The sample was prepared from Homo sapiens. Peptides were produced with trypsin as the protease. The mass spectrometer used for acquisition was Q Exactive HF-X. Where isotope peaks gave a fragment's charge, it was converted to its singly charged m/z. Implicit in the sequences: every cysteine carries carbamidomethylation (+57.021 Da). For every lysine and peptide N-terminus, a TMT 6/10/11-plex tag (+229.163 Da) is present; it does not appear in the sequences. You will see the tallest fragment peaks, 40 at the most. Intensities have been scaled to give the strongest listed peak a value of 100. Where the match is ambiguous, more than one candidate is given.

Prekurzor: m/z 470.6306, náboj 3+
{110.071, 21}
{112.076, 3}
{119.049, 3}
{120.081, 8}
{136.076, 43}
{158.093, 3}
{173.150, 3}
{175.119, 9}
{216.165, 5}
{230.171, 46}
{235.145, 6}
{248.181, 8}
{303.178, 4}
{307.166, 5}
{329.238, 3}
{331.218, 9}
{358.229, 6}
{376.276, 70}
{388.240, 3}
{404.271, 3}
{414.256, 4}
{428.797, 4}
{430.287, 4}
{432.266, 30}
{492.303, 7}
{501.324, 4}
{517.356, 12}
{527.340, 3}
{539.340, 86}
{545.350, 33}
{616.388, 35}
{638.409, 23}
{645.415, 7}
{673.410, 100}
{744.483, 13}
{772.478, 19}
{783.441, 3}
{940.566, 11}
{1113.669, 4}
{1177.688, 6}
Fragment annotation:
376.276 → y1+ +K
539.340 → y2+ +Y
638.409 → y3+ +V
331.218 → b1+ +T
545.350 → b3+ +IT
772.478 → b5+ +LN
527.340 → b3-H2O+
517.356 → a3+
744.483 → a5+
136.076 → Imm-Y
230.171 → tag ion
Shortlist:
1) TITLNVYK	80%
2) TTILNVYK	15%
Two adjacent residues could be the other way round.
Precursor neutral mass: 1408.870 Da